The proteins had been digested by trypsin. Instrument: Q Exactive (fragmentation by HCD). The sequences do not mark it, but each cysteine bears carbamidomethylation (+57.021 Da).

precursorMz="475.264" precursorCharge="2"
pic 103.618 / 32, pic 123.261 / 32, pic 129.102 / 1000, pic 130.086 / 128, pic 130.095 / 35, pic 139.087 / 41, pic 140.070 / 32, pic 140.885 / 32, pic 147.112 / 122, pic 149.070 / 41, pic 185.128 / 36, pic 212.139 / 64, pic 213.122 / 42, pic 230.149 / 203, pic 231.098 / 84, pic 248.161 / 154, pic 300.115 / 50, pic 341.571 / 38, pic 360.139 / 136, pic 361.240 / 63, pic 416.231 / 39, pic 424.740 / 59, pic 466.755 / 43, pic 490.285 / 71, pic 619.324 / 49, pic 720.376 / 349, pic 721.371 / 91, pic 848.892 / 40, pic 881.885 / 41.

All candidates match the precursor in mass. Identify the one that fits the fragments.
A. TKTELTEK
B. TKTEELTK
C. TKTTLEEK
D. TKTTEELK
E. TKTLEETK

B
Matching b and y ions: 6 for A, 8 for B, 5 for C, 5 for D and 6 for E.

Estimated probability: 99%
Fragment ions:
y(1)-H2O 129.10
y(1)-NH3 130.09
y(1) 147.11
b(2)-H2O 212.14
b(2)-NH3 213.12
b(2) 230.15
int. TE 231.10
y(2) 248.16
int. TEE 360.14
y(3) 361.24
y(7)-NH3++ 416.23
y(7)++ 424.74
prec-NH3++ 466.76
y(4) 490.29
y(5) 619.32
y(6) 720.38